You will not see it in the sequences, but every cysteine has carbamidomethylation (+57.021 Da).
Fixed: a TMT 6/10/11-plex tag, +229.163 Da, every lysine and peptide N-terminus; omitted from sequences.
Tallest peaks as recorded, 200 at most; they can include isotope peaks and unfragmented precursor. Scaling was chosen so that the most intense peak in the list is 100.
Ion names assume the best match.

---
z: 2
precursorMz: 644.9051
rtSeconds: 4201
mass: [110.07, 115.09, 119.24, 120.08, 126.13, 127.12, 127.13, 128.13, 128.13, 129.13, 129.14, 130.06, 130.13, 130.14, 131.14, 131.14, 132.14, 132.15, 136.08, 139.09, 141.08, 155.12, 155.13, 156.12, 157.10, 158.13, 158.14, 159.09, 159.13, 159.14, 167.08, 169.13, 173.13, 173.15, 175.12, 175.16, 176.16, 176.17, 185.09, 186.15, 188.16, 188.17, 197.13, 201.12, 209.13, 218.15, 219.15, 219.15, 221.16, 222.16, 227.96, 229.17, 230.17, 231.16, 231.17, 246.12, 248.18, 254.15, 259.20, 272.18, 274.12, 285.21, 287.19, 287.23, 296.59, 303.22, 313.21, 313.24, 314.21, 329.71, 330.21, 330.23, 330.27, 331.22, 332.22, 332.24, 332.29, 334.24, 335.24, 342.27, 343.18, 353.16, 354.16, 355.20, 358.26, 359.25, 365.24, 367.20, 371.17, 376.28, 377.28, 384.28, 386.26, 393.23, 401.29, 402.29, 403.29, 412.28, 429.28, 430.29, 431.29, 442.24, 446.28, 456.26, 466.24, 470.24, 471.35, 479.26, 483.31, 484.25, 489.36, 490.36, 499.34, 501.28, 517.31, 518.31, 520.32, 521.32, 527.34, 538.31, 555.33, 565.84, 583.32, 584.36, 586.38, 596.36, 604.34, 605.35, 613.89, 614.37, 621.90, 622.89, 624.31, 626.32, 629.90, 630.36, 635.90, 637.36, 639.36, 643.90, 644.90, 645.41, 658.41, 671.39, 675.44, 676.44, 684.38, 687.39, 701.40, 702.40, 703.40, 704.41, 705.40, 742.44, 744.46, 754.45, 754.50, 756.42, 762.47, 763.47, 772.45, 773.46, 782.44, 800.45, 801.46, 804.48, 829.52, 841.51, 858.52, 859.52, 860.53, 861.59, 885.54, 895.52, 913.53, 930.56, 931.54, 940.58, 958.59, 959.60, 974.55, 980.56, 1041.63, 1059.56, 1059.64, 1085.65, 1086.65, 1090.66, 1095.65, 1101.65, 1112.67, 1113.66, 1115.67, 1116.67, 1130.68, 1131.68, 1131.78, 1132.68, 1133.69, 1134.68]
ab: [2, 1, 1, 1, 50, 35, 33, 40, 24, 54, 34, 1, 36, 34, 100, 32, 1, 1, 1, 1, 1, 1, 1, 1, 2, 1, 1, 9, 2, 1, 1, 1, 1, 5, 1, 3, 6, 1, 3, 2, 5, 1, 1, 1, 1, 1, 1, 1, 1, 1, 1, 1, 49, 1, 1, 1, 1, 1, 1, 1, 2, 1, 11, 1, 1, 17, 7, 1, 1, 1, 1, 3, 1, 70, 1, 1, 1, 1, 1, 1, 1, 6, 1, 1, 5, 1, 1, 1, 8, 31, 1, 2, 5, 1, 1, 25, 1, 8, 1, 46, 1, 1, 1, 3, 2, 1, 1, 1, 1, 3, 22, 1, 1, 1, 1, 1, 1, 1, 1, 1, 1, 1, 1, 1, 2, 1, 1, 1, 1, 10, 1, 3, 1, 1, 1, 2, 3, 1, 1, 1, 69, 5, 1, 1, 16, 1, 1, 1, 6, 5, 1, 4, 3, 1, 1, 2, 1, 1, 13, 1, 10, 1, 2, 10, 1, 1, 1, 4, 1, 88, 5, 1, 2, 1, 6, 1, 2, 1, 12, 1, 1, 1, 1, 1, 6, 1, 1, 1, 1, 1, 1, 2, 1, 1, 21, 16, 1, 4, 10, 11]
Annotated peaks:
reporter ion: 126.13
reporter ion: 127.12
reporter ion: 127.13
reporter ion: 128.13
reporter ion: 128.13
reporter ion: 129.13
reporter ion: 129.14
reporter ion: 130.13
reporter ion: 130.14
reporter ion: 131.14
reporter ion: 131.14
reporter ion+i: 132.14
reporter ion+i: 132.15
internal PS-CO: 157.10
immonium W: 159.09
internal PS-H2O: 167.08
internal VP-CO: 169.13
internal PS: 185.09
internal VP: 197.13
cleaved tag: 230.17
cleaved tag+i: 231.17
internal SW-CO: 246.12
internal SW: 274.12
a1: 303.22
b1: 331.22
b1+i: 332.22
internal PSW-H2O: 353.16
internal PSW-H2O+i: 354.16
y1-H2O: 358.26
y1-NH3: 359.25
internal PSW: 371.17
y1: 376.28
y1+i: 377.28
a2: 402.29
a2+i: 403.29
b2-H2O: 412.28
b2: 430.29
b2+i: 431.29
internal VPSW: 470.24
y2-H2O: 471.35
internal PSWL: 484.25
y2: 489.36
y2+i: 490.36
a3: 499.34
b3: 527.34
a4: 586.38
b4-H2O: 596.36
b4: 614.37
precursor-H2O^2: 635.90
precursor^2: 644.90
precursor^2+i: 645.41
y3-NH3: 658.41
y3: 675.44
y3+i: 676.44
y4-H2O: 744.46
y4: 762.47
y4+i: 763.47
a5: 772.45
a5+i: 773.46
b5-H2O: 782.44
b5: 800.45
y5-H2O: 841.51
y5: 859.52
y5+i: 860.53
a6: 885.54
b6-H2O: 895.52
b6: 913.53
y6-H2O: 940.58
y6: 958.59
y6+i: 959.60
Suggested sequence: TVPSWLK
Probability: 99%
Modifications: only the fixed ones
Calculated monoisotopic mass: 1287.7957 Da
Precursor error: -0.0 ppm
Backbone bonds with an ion: 6 of 6
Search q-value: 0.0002
Measured neutral mass: 1287.796 Da
Residues whose order the peaks leave open: none

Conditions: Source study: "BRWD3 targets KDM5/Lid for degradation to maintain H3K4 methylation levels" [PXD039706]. The sample was sourced from Drosophila melanogaster. The sample: material: embryos; time: 18-24 h after egg laying; extract: anti-HA immunoprecipitation; mixed conditions: BRWD3-HA IP and Oregon-R control IP, 3 replicates each. Enzyme: trypsin. Mass spectrometer Orbitrap Fusion, fragmentation HCD.